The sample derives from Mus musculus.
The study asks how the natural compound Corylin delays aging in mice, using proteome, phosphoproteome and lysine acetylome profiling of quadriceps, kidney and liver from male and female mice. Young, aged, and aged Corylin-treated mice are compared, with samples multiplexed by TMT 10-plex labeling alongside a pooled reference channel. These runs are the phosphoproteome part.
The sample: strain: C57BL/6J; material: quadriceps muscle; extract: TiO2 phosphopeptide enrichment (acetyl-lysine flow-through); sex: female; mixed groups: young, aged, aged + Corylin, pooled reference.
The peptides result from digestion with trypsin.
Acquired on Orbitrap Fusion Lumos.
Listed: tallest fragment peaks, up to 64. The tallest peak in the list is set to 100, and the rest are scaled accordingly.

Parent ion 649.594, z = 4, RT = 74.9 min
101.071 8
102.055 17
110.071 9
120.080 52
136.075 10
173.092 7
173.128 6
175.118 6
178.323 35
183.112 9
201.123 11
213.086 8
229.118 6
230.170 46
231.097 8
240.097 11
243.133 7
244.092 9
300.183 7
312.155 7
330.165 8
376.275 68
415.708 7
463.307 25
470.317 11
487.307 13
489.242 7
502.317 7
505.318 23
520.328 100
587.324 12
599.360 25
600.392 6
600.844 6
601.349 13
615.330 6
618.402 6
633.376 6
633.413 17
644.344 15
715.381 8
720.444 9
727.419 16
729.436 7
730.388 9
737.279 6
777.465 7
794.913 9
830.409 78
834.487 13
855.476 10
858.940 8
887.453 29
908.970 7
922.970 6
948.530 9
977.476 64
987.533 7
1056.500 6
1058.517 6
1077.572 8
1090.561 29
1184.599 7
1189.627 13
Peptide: [TMT6plex]-EK[Succinyl]GADFLVTEVENGGSLGSK[TMT6plex]
P(correct): 90%
Modified residues: a TMT 6/10/11-plex tag on the N-terminus, succinylation on K2 and a TMT 6/10/11-plex tag on K20 | Molecular formula: C107[13C]8H185N25[15N]2O40 | Calculated mass: 2594.3481 Da | Bond coverage: 16 of 19 | Protein match: Pyruvate kinase PKM (Pkm, P52480) | Location: 187-206 | Stretches of unproven order: E1-K2, T9-V11
Peak assignments: 520.328 y3+, 830.409 b5+, 376.275 y1+, 977.476 b6+, 120.080 imm(F), 230.170 whole tag, 1090.561 b7+, 463.307 y2+, 633.413 y4+, 102.055 imm(E), 644.344 b3+, 834.487 y7+, 1189.627 b8+, 587.324 b2+, 201.123 int VT, 948.530 y8+, 244.092 int EN, 720.444 y5+, 183.112 int VT-H2O, 715.381 b4+, 1077.572 y9+, 213.086 int TE-H2O, 330.165 int VTE, 231.097 int TE, 502.317 y3-H2O+, 312.155 int VTE-H2O, 415.708 b5++, 777.465 y6+, 489.242 b6++, 229.118 int EV, 173.128 int VT-CO, 1058.517 b18-NH3++